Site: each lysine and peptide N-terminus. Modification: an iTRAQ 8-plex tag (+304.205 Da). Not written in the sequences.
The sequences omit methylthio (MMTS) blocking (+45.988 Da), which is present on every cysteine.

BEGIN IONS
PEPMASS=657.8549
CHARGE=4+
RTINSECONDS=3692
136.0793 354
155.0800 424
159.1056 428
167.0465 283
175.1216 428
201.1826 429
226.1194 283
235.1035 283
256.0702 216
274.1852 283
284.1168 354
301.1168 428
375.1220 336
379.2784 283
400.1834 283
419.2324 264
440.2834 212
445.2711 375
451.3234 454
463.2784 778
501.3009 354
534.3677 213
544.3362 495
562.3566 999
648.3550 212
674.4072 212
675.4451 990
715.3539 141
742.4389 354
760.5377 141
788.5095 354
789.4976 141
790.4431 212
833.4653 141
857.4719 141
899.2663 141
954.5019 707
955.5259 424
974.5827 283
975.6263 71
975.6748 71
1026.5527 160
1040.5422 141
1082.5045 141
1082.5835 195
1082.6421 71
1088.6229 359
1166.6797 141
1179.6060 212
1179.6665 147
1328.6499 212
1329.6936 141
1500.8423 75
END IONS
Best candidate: GTVLLADNVICPGAPDFLAHVR, high, 99%
Monoisotopic mass: 2627.3871 Da | Share of listed intensity explained: 54% | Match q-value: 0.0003 | Species: Homo sapiens | Neutral mass: 2627.390 Da | Residues whose order the peaks leave open: G1-T2, A6-D7, V9-I10, G13-A14, F17-H20
Peak labels: y1 175.1216; y2 274.1852; y6 742.4389; y7 857.4719; y8 954.5019; y10 1082.5835; y11 1179.6060; y12 1328.6499; b2 463.2784; b3 562.3566; b4 675.4451; b5 788.5095; b7 974.5827; b8 1088.6229; b2-H2O 445.2711; b3-H2O 544.3362; internal PG 155.0800; internal PGA 226.1194; internal ADN 301.1168; internal ADNV 400.1834

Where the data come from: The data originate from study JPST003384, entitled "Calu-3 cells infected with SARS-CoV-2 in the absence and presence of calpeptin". Sample organism: Homo sapiens. Sample details: strain: Calu-3; material: cells. Enzyme: trypsin. Measurements were performed with TripleTOF 5600 as the instrument.